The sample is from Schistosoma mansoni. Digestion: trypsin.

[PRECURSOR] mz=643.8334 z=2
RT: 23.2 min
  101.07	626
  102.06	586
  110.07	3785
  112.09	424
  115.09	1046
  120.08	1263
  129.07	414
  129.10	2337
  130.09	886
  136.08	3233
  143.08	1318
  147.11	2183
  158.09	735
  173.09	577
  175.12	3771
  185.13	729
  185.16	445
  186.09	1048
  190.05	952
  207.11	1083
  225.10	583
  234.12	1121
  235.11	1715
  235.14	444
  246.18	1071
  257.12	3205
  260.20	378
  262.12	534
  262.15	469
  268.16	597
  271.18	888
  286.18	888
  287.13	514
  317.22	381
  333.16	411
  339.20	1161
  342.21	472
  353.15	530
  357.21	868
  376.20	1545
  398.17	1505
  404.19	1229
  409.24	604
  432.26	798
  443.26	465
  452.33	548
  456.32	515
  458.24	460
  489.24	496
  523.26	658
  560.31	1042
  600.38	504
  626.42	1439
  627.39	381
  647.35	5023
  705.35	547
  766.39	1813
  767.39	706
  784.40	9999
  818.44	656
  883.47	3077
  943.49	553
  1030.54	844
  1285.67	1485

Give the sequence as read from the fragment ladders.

A precursor at m/z 643.8334 with charge 2+ means a neutral mass of 1285.652 Da.

With water plus a proton (19.018) as the starting point, the y ladder from the C-terminus reads:
y1 175.12: +156.10 = R
y2 262.15: +87.03 = S
y4 432.26: +170.11 = a gap, perhaps A + V, or G + L/I
y5 560.31: +128.05 = Q
y6 647.35: +87.04 = S
y7 784.40: +137.05 = H
y8 883.47: +99.07 = V
y9 1030.54: +147.07 = F
Spacing between the final y ion and MH+: 256.12 = a gap consistent with Q + Q

b ladder (N-terminus first), start = proton (1.007):
b2 143.08: +142.07 = a gap consistent with A + A
b3 257.12: +114.04 = N
b4 404.19: +147.07 = F

Result: {142.07}NFVHSQ{170.11}SR, incomplete where a mass is shown.

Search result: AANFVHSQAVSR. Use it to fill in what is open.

142.07 = AA (calculated 142.074)
170.11 = AV (calculated 170.106)
The whole peptide comes to 1285.653 Da, against 1285.652 measured.

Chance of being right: 99%
Ion assignments: 101.07 (imm(Q)); 110.07 (imm(H)); 112.09 (imm(R-NH3)); 115.09 (a2); 120.08 (imm(F)); 143.08 (b2); 158.09 (y1-NH3); 175.12 (y1); 186.09 (internal AN); 225.10 (internal HS); 234.12 (internal NF-CO); 257.12 (b3); 262.12 (internal NF); 262.15 (y2); 287.13 (internal SQA); 333.16 (internal ANF); 376.20 (a4); 404.19 (b4); 432.26 (y4); 560.31 (y5); 647.35 (y6); 766.39 (y7-H2O); 767.39 (y7-NH3); 784.40 (y7); 883.47 (y8); 1030.54 (y9)